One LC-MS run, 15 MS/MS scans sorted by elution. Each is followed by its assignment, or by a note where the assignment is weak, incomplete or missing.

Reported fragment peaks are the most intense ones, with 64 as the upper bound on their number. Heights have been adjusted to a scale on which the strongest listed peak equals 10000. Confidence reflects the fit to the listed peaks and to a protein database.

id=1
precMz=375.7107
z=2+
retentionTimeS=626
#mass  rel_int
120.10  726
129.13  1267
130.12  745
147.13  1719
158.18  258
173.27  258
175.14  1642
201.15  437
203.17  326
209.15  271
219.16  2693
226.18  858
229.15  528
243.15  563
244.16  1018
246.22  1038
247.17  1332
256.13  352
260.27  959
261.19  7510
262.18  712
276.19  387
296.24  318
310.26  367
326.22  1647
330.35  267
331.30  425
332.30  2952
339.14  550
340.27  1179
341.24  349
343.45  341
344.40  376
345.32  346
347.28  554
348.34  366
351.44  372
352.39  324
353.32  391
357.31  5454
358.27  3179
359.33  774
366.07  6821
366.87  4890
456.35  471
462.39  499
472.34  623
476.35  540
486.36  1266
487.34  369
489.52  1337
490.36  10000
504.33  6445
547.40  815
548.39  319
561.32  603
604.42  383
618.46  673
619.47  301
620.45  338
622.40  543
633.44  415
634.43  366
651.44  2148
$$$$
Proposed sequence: unknown

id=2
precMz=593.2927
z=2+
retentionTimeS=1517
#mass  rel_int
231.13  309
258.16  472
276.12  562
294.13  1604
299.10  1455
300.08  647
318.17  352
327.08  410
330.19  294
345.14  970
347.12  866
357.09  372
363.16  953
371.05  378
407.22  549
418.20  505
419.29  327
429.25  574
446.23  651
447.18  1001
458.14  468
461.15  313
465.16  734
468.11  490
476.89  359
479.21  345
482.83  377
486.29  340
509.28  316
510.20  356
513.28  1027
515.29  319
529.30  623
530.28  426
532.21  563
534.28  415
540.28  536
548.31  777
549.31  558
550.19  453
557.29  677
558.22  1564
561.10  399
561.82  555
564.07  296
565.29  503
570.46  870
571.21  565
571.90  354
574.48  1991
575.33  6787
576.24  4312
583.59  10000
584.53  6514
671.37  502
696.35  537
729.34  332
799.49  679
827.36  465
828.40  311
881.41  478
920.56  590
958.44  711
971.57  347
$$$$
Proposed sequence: not identified

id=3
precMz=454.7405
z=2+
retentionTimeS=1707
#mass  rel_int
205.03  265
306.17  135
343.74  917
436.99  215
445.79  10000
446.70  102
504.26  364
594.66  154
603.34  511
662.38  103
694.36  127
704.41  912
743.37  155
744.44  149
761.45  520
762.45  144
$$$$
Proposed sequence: FGTVEVEK
P(correct): 0.98
Alternatives: none
Peak labels: {"205.03": "b2", "306.17": "b3", "343.74": "y6-H2O++", "445.79": "parent-H2O++", "504.26": "y4", "603.34": "y5", "704.41": "y6", "743.37": "y7-H2O", "761.45": "y7"}

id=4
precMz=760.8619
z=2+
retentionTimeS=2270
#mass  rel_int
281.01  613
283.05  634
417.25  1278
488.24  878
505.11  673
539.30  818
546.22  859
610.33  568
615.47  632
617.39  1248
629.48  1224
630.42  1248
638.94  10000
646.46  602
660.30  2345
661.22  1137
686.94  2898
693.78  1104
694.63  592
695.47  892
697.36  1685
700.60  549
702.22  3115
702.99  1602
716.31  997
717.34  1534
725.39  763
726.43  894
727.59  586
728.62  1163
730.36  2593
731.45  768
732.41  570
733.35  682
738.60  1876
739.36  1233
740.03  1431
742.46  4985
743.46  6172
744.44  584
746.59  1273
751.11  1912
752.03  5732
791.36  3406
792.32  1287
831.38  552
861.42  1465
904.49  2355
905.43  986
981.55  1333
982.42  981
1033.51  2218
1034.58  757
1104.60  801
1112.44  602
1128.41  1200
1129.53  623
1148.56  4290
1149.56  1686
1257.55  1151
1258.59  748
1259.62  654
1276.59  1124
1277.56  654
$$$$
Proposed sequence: not identified

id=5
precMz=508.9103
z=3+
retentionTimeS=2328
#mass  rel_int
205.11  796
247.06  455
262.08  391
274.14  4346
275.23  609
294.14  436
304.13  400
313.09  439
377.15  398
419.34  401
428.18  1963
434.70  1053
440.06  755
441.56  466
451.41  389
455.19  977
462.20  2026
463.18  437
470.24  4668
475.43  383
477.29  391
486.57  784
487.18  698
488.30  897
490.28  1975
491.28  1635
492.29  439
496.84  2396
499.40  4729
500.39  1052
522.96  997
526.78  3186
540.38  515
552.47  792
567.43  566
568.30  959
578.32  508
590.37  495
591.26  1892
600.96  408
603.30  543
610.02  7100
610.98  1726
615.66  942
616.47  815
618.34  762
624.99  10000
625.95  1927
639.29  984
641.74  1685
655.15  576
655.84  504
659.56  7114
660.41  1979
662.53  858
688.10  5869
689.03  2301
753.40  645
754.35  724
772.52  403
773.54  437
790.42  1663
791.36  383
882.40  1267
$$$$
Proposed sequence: EITEIADKYGDDR
P(correct): 0.99
Alternatives: none
Peak labels: {"377.15": "y6++", "434.70": "y7++", "455.19": "b4-H2O", "462.20": "y4", "463.18": "y4 iso1", "470.24": "y8++", "526.78": "y9++", "568.30": "b5-H2O", "591.26": "y10++", "618.34": "b11++", "624.99": "y5", "625.95": "y5 iso1", "639.29": "b6-H2O", "641.74": "y11++", "753.40": "y6", "772.52": "b7", "882.40": "b8-H2O"}

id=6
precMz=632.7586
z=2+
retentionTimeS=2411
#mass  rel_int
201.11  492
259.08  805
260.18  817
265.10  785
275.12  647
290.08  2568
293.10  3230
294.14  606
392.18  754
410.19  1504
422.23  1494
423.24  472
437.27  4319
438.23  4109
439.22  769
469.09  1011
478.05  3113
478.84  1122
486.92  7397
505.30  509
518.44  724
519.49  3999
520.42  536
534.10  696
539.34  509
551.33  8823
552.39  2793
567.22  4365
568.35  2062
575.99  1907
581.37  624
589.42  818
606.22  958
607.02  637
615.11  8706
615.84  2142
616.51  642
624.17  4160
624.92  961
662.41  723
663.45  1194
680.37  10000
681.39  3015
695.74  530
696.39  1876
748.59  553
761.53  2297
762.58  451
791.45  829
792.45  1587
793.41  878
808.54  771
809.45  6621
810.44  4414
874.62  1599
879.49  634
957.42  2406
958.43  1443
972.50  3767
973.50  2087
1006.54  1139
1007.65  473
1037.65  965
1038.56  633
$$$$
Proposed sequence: EYYEENFDR
P(correct): 0.99
Alternatives: none
Peak labels: {"265.10": "a2", "275.12": "b2-H2O", "290.08": "y2", "293.10": "b2", "437.27": "y3", "486.92": "y7++", "551.33": "y4", "552.39": "y4 iso1", "624.17": "parent-H2O++", "662.41": "y5-H2O", "680.37": "y5", "681.39": "y5 iso1", "696.39": "b5-H2O", "791.45": "y6-H2O", "792.45": "y6-NH3", "793.41": "y6-NH3 iso1", "809.45": "y6", "810.44": "y6 iso1", "957.42": "b7-H2O", "972.50": "y7", "973.50": "y7 iso1"}

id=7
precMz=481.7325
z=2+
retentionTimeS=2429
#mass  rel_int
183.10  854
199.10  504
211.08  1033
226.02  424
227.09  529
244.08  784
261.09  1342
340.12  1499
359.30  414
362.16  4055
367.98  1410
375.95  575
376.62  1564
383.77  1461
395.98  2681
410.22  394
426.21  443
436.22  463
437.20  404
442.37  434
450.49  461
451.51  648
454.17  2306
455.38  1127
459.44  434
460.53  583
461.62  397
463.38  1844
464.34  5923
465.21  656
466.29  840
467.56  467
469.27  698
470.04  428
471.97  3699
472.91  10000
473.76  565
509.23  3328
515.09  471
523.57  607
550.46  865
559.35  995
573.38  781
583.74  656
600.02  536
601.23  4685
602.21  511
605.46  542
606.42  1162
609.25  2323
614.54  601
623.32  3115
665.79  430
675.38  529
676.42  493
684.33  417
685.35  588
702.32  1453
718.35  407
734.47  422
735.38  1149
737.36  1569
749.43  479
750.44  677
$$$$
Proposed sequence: (-17.03)-QVENFTNK
P(correct): 0.95
Alternatives: none
Peak labels: {"183.10": "a2", "211.08": "b2", "244.08": "y2-NH3", "261.09": "y2", "340.12": "b3", "362.16": "y3", "376.62": "y6++", "436.22": "b4-H2O", "454.17": "b4", "472.91": "parent-H2O++", "509.23": "y4", "601.23": "b5", "602.21": "b5 iso1", "623.32": "y5", "684.33": "b6-H2O", "685.35": "b6-NH3", "702.32": "b6", "735.38": "y6-NH3"}

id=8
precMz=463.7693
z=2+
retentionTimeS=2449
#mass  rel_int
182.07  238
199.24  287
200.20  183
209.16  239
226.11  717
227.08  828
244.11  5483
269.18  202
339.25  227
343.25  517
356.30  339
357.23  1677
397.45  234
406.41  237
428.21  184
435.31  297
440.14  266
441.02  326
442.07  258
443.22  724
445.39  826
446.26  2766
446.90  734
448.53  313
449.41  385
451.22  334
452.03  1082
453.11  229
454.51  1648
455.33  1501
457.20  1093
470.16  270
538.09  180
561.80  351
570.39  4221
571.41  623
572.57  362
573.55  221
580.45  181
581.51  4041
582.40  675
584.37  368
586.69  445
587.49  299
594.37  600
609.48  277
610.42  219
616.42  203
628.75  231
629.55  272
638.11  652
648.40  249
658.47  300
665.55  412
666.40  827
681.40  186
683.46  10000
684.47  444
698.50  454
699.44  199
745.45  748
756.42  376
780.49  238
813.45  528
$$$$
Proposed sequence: DQLLNVPK
P(correct): 0.98
Alternatives: none
Peak labels: {"227.08": "b2-NH3", "244.11": "b2 or y2", "339.25": "b3-H2O", "343.25": "y3", "357.23": "b3", "454.51": "parent-H2O++", "457.20": "y4", "570.39": "y5", "571.41": "y5 iso1", "584.37": "b5", "666.40": "b6-NH3 or y6-NH3", "683.46": "y6", "684.47": "y6 iso1", "780.49": "b7"}

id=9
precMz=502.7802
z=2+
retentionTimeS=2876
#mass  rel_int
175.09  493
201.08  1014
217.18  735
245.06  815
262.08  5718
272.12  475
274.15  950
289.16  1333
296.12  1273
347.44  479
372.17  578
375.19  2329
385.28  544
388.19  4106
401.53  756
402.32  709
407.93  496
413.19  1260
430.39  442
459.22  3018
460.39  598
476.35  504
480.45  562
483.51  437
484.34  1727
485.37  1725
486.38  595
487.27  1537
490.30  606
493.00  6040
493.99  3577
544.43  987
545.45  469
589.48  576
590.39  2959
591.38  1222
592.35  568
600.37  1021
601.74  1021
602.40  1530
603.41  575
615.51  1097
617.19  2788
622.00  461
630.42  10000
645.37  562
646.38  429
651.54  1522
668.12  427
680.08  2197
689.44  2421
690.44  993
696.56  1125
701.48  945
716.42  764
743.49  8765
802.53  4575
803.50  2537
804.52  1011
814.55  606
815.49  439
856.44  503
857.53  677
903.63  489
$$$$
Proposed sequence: FNIEIVNR
P(correct): 0.85
Alternatives: none
Peak labels: {"175.09": "y1", "245.06": "b2-NH3", "262.08": "b2", "272.12": "y2-NH3", "289.16": "y2", "372.17": "y6++", "375.19": "b3", "388.19": "y3", "487.27": "b4-NH3", "600.37": "b5-NH3", "617.19": "b5", "630.42": "y5", "716.42": "b6", "743.49": "y6", "857.53": "y7"}

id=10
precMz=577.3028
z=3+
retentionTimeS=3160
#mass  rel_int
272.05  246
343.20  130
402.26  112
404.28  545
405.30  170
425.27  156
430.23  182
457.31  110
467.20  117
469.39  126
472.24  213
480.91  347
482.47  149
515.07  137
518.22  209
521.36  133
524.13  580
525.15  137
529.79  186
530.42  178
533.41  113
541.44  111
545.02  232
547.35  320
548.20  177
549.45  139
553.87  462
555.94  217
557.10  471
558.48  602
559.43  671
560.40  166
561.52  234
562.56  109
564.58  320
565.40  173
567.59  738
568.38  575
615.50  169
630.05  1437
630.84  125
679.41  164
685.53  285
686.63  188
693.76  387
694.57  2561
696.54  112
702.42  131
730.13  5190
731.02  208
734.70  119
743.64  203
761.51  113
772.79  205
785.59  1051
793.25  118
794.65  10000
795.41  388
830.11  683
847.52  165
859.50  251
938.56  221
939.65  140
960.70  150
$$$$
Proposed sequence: AAEAELGQIESQLKDK
P(correct): 0.95
Alternatives: none
Peak labels: {"272.05": "b3", "472.24": "b5", "480.91": "y8++", "545.02": "y9++", "630.05": "y11++", "694.57": "y12++", "730.13": "y13++", "785.59": "y14-H2O++", "794.65": "y14++", "830.11": "y15++"}

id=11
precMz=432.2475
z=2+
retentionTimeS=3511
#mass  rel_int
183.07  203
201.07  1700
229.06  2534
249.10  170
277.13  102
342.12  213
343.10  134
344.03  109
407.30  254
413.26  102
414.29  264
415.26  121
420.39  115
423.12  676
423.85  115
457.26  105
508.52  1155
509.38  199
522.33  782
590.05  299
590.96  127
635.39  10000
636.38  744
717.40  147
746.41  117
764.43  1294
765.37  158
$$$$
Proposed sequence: VELDFLK
P(correct): 0.90
Alternatives: none
Peak labels: {"201.07": "a2", "229.06": "b2", "342.12": "b3", "407.30": "y3", "423.12": "parent-H2O++", "457.26": "b4", "522.33": "y4", "635.39": "y5", "636.38": "y5 iso1", "717.40": "b6", "764.43": "y6", "765.37": "y6 iso1"}

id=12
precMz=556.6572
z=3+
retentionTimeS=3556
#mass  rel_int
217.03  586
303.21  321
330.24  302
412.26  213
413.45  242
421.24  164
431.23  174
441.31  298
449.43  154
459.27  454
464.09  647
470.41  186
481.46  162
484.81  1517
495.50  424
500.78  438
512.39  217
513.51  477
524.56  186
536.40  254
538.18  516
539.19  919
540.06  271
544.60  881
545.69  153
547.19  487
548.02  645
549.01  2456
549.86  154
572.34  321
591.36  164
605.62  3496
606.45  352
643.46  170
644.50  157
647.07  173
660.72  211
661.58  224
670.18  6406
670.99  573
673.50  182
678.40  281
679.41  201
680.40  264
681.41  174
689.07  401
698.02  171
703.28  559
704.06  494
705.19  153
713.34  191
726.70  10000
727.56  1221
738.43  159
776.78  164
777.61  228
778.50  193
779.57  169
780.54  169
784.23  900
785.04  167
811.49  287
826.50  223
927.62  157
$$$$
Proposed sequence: TDIEIAQEAVKLPIK
P(correct): 0.95
Alternatives: none
Peak labels: {"217.03": "b2", "330.24": "b3", "459.27": "b4", "484.81": "y13+++", "513.51": "y9++", "549.01": "y10++", "572.34": "b5", "605.62": "y11++", "670.18": "y12++", "726.70": "y13++", "784.23": "y14++"}

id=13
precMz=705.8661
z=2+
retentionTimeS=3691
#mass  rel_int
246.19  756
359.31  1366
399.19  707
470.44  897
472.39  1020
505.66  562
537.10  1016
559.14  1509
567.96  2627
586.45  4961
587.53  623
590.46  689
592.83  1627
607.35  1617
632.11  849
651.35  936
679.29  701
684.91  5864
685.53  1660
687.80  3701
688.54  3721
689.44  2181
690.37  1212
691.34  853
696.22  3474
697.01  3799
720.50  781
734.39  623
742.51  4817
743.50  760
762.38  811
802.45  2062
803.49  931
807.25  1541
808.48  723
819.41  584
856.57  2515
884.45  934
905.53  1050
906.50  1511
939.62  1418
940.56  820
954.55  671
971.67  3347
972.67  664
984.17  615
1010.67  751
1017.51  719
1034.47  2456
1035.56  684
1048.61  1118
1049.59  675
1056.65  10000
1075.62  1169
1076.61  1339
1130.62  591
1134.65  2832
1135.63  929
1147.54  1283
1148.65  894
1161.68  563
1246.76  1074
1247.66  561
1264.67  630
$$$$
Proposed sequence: unidentified

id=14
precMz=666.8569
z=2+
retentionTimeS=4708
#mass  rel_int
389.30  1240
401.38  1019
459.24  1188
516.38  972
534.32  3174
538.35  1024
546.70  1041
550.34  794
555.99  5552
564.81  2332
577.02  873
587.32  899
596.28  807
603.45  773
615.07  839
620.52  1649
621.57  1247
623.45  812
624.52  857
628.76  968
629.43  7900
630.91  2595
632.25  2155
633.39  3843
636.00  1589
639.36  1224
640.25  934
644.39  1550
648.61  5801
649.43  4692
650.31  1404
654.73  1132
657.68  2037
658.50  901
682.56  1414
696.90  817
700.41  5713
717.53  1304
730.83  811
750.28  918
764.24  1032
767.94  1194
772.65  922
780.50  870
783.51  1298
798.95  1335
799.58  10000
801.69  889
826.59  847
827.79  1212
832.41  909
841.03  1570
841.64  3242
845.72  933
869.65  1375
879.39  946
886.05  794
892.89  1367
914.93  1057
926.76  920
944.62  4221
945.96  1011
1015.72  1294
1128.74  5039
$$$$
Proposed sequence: QFLPTIVDTLEG
P(correct): 0.90
Alternatives: none
Peak labels: {"389.30": "b3", "534.32": "y5", "587.32": "b5", "633.39": "y6", "682.56": "b6-H2O", "700.41": "b6", "799.58": "b7", "944.62": "y9", "1015.72": "b9", "1128.74": "b10"}

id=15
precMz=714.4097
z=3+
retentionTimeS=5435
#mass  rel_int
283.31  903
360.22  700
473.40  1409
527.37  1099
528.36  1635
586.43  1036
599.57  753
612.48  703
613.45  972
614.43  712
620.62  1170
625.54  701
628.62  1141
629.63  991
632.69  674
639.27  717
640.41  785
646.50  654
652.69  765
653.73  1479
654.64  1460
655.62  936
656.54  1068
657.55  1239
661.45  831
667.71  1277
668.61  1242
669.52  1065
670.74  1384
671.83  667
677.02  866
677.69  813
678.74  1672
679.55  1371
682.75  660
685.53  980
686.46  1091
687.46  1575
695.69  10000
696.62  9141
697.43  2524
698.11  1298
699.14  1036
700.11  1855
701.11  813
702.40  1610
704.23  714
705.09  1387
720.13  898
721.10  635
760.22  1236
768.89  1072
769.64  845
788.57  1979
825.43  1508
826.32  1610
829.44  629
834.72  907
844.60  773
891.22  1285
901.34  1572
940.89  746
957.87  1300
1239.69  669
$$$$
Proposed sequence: unassigned

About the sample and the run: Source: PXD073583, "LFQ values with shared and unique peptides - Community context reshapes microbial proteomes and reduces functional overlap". Recorded for this sample: medium: YCFA medium. The digestion used trypsin. The fragments were produced by CID. MS2 resolution: low (0.5 m/z tolerance).